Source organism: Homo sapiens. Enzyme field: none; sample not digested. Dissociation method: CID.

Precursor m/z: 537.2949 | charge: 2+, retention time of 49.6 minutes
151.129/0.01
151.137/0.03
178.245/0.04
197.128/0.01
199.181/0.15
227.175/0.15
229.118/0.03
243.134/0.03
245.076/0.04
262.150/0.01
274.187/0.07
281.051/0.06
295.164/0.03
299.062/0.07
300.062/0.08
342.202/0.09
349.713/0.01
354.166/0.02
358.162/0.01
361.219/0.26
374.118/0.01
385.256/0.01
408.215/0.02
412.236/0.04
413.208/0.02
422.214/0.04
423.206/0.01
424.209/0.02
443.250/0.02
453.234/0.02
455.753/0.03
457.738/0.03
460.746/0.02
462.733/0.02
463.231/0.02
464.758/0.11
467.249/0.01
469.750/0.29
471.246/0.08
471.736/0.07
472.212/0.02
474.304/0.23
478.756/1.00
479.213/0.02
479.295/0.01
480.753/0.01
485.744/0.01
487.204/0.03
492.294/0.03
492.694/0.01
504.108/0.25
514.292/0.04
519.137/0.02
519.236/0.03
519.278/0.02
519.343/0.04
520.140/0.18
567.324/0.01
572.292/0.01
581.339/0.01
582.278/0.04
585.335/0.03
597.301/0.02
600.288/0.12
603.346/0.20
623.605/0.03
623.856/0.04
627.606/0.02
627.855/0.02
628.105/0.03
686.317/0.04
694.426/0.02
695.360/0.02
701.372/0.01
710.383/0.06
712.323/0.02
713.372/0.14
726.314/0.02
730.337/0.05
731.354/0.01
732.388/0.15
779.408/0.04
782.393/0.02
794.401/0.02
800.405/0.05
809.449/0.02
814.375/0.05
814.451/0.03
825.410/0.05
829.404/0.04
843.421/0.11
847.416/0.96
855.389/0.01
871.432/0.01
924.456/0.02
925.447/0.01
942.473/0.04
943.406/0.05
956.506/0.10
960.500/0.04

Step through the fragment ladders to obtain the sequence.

Charge 2+ and m/z 537.2949 put the neutral mass of the precursor at 1072.575 Da.

y series, C-terminal end first, starting from the mass of water plus a proton (19.018):
y2 274.187: +255.169 = a gap that fits R + V (order open)
y3 361.219: +87.032 = S
y4 474.304: +113.085 = L/I
y5 603.346: +129.042 = E
y6 732.388: +129.042 = E
y7 847.416: +115.028 = D
y8 960.500: +113.084 = L/I
Delta (MH+ - last y): 113.08 = L/I

b series from the N-terminal end, starting value H+ (1.007):
b2 227.175: +226.168 = perhaps L/I + L/I
b3 342.202: +115.027 = D
b4 471.246: +129.044 = E
b5 600.288: +129.042 = E
b6 713.372: +113.084 = L/I
b7 800.405: +87.033 = S
b8 956.506: +156.101 = R
End of the b ladder to MH+ - H2O: 99.07 = V

The peptide in the match is LLDEEISRV, at 1072.576 Da by calculation. The masses do not tell L from I, so that choice is not read from the ladders.

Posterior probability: 99%
Ions assigned: 478.756 [b8++], 847.416 [y7], 469.750 [b8-H2O++], 361.219 [y3], 474.304 [y4], 603.346 [y5], 199.181 [a2], 227.175 [b2], 732.388 [y6], 713.372 [b6], 600.288 [b5], 956.506 [b8], 342.202 [b3], 471.246 [b4], 274.187 [y2], 800.405 [b7], 829.404 [y7-H2O], 960.500 [y8], 582.278 [b5-H2O], 245.076 [int. DE], 585.335 [y5-H2O], 229.118 [int. LD], 487.204 [int. LDEE], 243.134 [int. EI], 782.393 [b7-H2O], 695.360 [b6-H2O], 453.234 [b4-H2O], 424.209 [y7++], 443.250 [a4], 374.118 [int. DEE], 572.292 [a5], 480.753 [y8++], 358.162 [int. LDE]